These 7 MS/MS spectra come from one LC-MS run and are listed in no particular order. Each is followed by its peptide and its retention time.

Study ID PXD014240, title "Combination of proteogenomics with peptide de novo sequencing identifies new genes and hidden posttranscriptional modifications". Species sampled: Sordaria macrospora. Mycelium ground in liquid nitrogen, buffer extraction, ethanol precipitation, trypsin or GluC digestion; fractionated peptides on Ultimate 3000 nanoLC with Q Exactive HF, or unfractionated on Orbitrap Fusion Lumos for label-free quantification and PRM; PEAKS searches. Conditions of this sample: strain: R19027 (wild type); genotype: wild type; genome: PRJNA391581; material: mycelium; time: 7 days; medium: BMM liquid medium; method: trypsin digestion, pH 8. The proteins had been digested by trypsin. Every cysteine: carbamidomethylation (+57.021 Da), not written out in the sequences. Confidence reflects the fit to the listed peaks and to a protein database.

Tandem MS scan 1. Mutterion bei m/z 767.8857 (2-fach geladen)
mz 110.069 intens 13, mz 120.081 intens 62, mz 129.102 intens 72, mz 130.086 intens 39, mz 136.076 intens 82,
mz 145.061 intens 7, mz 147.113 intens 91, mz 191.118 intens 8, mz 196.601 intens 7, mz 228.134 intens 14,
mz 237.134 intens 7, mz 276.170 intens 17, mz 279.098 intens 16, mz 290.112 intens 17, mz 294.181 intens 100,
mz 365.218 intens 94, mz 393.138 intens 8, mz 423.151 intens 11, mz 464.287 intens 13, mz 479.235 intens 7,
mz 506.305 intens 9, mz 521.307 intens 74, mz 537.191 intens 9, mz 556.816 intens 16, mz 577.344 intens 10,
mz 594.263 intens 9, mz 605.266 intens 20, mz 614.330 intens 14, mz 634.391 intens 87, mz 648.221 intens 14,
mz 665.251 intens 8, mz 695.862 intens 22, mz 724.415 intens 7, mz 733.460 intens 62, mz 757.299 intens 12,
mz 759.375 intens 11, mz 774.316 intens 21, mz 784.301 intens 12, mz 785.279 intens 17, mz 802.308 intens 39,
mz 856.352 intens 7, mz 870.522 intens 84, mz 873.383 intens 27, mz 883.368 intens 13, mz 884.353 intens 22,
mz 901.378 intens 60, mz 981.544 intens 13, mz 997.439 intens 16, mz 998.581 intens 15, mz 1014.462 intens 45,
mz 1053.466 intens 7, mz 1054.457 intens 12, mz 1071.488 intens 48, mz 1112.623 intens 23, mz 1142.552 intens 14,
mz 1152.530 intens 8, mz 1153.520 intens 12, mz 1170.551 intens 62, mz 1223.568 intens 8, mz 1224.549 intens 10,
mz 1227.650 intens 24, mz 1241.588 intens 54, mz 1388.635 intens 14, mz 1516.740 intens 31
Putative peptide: GSYDNQHVLGVAFK, very strong, 99%
Marked peaks:
110.069 → H immonium
120.081 → F immonium
129.102 → y1-H2O
130.086 → y1-NH3
136.076 → Y immonium
145.061 → b2
147.113 → y1
228.134 → int. GVA
237.134 → int. HV
276.170 → y2-H2O
279.098 → int. YD
290.112 → b3-H2O
294.181 → y2
365.218 → y3
393.138 → int. YDN
423.151 → b4
464.287 → y4
479.235 → int. NQHV
521.307 → y5
537.191 → b5
556.816 → y10 2+
614.330 → y11 2+
634.391 → y6
648.221 → b6-NH3
665.251 → b6
695.862 → y12 2+
733.460 → y7
759.375 → parent-NH3 2+
774.316 → a7
784.301 → b7-H2O
785.279 → b7-NH3
802.308 → b7
870.522 → y8
873.383 → a8
883.368 → b8-H2O
884.353 → b8-NH3
901.378 → b8
981.544 → y9-NH3
997.439 → b9-NH3
998.581 → y9
1014.462 → b9
1053.466 → b10-H2O
1054.457 → b10-NH3
1071.488 → b10
1112.623 → y10
1142.552 → a11
1152.530 → b11-H2O
1153.520 → b11-NH3
1170.551 → b11
1223.568 → b12-H2O
1224.549 → b12-NH3
1227.650 → y11
1241.588 → b12
Elution time: 40.0 minutes

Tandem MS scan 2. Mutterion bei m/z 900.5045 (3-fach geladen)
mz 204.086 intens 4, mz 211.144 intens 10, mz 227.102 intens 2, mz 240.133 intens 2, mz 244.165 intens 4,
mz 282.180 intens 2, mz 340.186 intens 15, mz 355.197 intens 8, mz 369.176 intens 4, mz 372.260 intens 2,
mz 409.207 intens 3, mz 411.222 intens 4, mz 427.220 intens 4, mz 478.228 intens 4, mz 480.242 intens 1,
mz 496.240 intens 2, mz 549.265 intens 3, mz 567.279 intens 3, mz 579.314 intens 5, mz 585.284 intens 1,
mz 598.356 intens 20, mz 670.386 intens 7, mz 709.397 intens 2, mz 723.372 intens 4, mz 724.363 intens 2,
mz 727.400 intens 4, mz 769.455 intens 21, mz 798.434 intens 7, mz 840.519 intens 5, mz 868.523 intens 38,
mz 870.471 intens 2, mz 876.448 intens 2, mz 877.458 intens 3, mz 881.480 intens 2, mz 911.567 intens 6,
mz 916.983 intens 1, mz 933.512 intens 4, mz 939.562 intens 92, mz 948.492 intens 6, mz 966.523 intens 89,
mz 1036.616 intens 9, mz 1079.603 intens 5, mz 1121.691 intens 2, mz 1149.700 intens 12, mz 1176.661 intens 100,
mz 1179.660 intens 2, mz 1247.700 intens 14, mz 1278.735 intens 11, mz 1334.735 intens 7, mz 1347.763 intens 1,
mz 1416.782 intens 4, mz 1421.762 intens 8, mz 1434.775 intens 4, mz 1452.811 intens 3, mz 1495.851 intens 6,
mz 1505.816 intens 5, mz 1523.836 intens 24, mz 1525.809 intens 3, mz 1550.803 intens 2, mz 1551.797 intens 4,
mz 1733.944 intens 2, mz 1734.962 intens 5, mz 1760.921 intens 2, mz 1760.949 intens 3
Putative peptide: LRGETIVVAPIESSAPLPAAEPEKPK, very strong, 99%
Marked peaks:
211.144 → int. PI
227.102 → int. EP
240.133 → int. PAA
244.165 → y2
282.180 → int. API
340.186 → int. PIE
355.197 → y6-H2O 2+
369.176 → int. PAAE
372.260 → y3
411.222 → int. APIE
427.220 → int. PIES
579.314 → int. PLPAAE
585.284 → int. PIESSA
598.356 → y5
670.386 → b6
727.400 → y6
769.455 → b7
798.434 → y7
868.523 → b8
911.567 → a9
939.562 → b9
966.523 → y9
1036.616 → b10
1079.603 → y10
1149.700 → b11
1176.661 → y11
1247.700 → y12
1278.735 → b12
1334.735 → y13
1347.763 → b13-H2O
1421.762 → y14
1452.811 → b14
1495.851 → a15
1505.816 → b15-H2O
1523.836 → b15
1550.803 → y15
1551.797 → y15 13C
1760.949 → y17
Elution time: 53.8 minutes

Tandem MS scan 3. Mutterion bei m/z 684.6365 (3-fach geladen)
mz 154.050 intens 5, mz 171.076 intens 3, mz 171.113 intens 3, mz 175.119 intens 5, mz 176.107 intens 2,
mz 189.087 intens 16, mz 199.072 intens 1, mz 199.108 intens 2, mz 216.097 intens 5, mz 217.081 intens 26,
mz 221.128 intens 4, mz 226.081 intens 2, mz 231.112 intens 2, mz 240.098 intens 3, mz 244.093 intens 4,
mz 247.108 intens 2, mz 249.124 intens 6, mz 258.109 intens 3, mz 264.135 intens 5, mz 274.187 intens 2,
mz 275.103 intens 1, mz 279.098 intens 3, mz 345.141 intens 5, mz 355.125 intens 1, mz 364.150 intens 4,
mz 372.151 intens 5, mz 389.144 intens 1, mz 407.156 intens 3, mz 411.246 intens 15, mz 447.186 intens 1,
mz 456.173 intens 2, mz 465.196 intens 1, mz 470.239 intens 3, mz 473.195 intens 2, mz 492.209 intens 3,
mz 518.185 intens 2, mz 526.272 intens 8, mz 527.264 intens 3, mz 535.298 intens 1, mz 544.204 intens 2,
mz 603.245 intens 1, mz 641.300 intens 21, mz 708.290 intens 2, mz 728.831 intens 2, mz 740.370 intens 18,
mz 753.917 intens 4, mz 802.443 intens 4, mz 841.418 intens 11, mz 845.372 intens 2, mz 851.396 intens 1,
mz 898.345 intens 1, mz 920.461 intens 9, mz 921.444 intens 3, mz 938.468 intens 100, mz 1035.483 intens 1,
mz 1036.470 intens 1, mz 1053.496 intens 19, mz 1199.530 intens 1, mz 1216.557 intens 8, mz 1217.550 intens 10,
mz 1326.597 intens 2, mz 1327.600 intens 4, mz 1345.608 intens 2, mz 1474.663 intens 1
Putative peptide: SEFTNEQYDPTVDDHVR, very strong, 99%
Marked peaks:
171.113 → int. PT-CO
175.119 → y1
189.087 → a2
199.072 → b2-H2O
199.108 → int. PT
216.097 → int. TN
217.081 → b2
221.128 → int. FT-CO
226.081 → int. NE-H2O
231.112 → int. FT-H2O
240.098 → int. EQ-H2O
244.093 → int. NE
249.124 → int. FT
258.109 → int. EQ
274.187 → y2
279.098 → int. YD
345.141 → int. TNE
364.150 → b3
372.151 → int. NEQ
407.156 → int. QYD
411.246 → y3
447.186 → b4-H2O
465.196 → b4
473.195 → int. TNEQ
492.209 → int. EFTN
526.272 → y4
641.300 → y5
740.370 → y6
841.418 → y7
920.461 → y8-H2O
921.444 → y8-NH3
938.468 → y8
1035.483 → y9-H2O
1036.470 → y9-NH3
1053.496 → y9
1199.530 → y10-NH3
1216.557 → y10
1217.550 → y10 13C
1326.597 → y11-H2O
1327.600 → y11-NH3
Elution time: 35.0 minutes

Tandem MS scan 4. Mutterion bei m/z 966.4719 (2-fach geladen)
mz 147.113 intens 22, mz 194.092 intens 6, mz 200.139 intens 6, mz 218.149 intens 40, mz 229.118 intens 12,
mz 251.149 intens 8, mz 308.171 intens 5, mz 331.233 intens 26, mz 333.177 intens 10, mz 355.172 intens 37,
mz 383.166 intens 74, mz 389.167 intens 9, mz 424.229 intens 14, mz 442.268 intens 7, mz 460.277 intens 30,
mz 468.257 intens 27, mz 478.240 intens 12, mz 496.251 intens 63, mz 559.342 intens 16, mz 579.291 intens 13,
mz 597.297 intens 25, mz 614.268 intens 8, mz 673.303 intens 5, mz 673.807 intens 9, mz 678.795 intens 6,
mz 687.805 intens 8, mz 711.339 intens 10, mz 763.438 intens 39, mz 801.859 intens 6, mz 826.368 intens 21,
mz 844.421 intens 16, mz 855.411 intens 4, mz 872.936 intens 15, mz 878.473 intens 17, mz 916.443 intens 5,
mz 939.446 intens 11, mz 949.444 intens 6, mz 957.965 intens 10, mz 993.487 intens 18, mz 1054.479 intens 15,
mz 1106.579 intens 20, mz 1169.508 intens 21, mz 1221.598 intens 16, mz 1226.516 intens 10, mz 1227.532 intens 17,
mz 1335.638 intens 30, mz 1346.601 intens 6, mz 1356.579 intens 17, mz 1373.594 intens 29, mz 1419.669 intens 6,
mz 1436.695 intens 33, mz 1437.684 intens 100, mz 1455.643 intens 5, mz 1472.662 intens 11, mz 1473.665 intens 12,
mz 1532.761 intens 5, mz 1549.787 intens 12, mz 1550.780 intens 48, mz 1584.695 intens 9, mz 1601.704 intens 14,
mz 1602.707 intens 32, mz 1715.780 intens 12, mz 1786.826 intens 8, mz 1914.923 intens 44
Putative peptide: TSGHLTNDLDDGFVEIAK, very strong, 99%
Marked peaks:
147.113 → y1
200.139 → y2-H2O
218.149 → y2
229.118 → int. DL
251.149 → int. HL
308.171 → int. GHL
331.233 → y3
355.172 → a4
383.166 → b4
442.268 → y4-H2O
460.277 → y4
468.257 → a5
478.240 → b5-H2O
496.251 → b5
559.342 → y5
579.291 → b6-H2O
597.297 → b6
678.795 → b13-NH3 2+
711.339 → b7
763.438 → y7
826.368 → b8
878.473 → y8
939.446 → b9
957.965 → parent-NH3 2+
993.487 → y9
1054.479 → b10
1106.579 → y10
1169.508 → b11
1221.598 → y11
1226.516 → b12
1335.638 → y12
1356.579 → b13-NH3
1373.594 → b13
1419.669 → y13-NH3
1436.695 → y13
1455.643 → b14-NH3
1472.662 → b14
1473.665 → b14 13C
1532.761 → y14-NH3
1549.787 → y14
1584.695 → b15-NH3
1601.704 → b15
Elution time: 51.8 minutes

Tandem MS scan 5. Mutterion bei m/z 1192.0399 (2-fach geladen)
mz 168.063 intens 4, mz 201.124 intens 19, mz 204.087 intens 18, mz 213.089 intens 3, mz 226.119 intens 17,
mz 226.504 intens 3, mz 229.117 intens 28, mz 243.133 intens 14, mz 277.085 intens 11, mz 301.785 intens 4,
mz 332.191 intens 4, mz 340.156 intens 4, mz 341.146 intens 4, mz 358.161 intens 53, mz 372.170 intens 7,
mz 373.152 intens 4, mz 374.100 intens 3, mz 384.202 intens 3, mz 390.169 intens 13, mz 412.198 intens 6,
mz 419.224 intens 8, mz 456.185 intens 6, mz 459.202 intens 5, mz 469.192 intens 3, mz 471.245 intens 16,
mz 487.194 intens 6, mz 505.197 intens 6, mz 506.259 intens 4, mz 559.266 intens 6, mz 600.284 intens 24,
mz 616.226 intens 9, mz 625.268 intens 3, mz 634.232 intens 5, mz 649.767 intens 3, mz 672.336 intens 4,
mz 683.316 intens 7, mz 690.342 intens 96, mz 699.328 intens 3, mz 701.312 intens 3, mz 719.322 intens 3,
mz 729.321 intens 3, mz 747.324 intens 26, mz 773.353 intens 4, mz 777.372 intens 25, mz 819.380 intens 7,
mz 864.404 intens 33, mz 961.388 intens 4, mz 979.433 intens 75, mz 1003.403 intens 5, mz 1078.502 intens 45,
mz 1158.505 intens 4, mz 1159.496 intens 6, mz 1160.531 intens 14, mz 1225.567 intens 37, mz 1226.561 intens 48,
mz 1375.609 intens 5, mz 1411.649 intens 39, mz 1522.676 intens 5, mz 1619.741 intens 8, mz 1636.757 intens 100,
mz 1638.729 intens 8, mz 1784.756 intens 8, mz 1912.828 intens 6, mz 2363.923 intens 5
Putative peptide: DLELEM(+15.99)PQWFVDSSPSSSNAK, very strong, 99%
Marked peaks:
201.124 → a2
226.119 → int. PQ
229.117 → b2
243.133 → int. LE
277.085 → int. EM(+15.99)
332.191 → y3
358.161 → b3
373.152 → int. M(+15.99)PQ
390.169 → int. LEM(+15.99)
412.198 → int. PQW
419.224 → y4
471.245 → b4
506.259 → y5
559.266 → int. PQWF
600.284 → b5
672.336 → y7-H2O
690.342 → y7
719.322 → a6
729.321 → b6-H2O
747.324 → b6
777.372 → y8
864.404 → y9
979.433 → y10
1078.502 → y11
1158.505 → b9
1225.567 → y12
1226.561 → y12 13C
1411.649 → y13
1522.676 → y14-NH3
1619.741 → y15-NH3
1636.757 → y15
1912.828 → y17
Elution time: 78.7 minutes

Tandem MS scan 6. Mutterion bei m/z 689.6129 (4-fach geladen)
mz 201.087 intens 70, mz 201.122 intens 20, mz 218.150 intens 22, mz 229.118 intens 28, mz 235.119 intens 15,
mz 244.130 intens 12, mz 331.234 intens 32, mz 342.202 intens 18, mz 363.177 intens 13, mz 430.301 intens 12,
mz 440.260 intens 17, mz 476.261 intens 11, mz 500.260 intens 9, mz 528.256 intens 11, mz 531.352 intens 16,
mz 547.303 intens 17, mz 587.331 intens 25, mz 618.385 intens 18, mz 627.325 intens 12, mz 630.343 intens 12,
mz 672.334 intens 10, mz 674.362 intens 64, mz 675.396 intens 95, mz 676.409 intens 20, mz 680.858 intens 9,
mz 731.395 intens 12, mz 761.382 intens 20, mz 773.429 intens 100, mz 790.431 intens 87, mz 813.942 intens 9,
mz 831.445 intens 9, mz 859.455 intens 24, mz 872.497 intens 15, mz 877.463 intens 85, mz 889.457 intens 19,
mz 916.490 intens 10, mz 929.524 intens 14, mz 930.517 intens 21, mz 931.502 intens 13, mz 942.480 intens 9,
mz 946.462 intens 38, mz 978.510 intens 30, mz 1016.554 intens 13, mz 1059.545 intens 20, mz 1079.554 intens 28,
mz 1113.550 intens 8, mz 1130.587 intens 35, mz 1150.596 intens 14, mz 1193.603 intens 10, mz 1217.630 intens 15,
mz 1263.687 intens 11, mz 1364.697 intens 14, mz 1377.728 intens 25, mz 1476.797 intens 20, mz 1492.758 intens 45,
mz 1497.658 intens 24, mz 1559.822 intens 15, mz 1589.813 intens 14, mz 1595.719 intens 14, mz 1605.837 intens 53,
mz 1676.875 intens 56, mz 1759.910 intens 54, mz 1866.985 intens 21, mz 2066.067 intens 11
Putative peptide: AEVDKFAQGLAPHQLATTSDGSTVLAK, very strong, 99%
Marked peaks:
201.087 → b2
201.122 → y2-NH3
218.150 → y2
229.118 → int. EV
235.119 → int. PH
244.130 → int. DK
331.234 → y3
363.177 → int. PHQ
430.301 → y4
476.261 → int. PHQL
531.352 → y5
618.385 → y6
672.334 → b6-H2O
761.382 → b7
790.431 → y8
859.455 → y9-H2O
877.463 → y9
946.462 → b9
978.510 → y10
1059.545 → b10
1079.554 → y11
1113.550 → b11-NH3
1130.587 → b11
1150.596 → y12
1263.687 → y13
1364.697 → b13
1492.758 → b14
1605.837 → b15
1676.875 → b16
1759.910 → b17-H2O
1866.985 → y19
Elution time: 51.6 minutes

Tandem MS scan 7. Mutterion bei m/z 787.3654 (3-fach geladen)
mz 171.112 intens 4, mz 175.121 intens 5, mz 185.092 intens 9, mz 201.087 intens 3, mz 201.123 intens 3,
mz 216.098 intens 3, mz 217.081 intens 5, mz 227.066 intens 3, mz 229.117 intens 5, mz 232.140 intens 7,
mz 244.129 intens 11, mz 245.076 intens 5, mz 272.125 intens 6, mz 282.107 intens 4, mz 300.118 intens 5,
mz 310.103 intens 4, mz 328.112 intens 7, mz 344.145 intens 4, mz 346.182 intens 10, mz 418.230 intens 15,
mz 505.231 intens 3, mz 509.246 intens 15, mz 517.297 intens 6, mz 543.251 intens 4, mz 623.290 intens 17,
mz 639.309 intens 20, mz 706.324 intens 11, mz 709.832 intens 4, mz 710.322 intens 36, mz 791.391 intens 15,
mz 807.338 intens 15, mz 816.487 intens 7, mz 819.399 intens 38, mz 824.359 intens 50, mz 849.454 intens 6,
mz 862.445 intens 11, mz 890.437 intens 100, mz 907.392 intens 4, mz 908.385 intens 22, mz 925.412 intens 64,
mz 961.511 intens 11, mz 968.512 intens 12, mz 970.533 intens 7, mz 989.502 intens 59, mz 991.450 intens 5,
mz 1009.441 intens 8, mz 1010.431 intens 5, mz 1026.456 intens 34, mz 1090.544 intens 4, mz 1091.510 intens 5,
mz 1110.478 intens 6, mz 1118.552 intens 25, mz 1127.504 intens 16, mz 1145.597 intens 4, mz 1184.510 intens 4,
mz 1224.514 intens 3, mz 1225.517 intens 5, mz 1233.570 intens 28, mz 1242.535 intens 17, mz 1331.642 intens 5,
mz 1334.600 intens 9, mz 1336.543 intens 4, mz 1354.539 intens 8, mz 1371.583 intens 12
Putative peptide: GVDRDYLAVEDTTTNSNYNGR, very strong, 99%
Marked peaks:
171.112 → int. AV
175.121 → y1
201.123 → int. VE-CO
216.098 → int. TN
217.081 → int. DT
227.066 → int. ED-H2O
229.117 → int. VE
232.140 → y2
244.129 → a3
245.076 → int. ED
272.125 → b3
344.145 → int. VED
346.182 → y3
509.246 → y4
543.251 → b5
623.290 → y5
706.324 → b6
709.832 → b13-NH3 2+
710.322 → y6
807.338 → y7-NH3
819.399 → b7
824.359 → y7
862.445 → a8
890.437 → b8
907.392 → y8-H2O
908.385 → y8-NH3
925.412 → y8
961.511 → a9
989.502 → b9
1009.441 → y9-NH3
1026.456 → y9
1110.478 → y10-NH3
1118.552 → b10
1127.504 → y10
1224.514 → y11-H2O
1225.517 → y11-NH3
1233.570 → b11
1242.535 → y11
1354.539 → y12-NH3
1371.583 → y12
Likely co-fragmented peptide: GEGGEDDVTVVVPSSK (2+), giving y4 418.230, y5 517.297, y8 816.487, y11 1145.597
Elution time: 38.3 minutes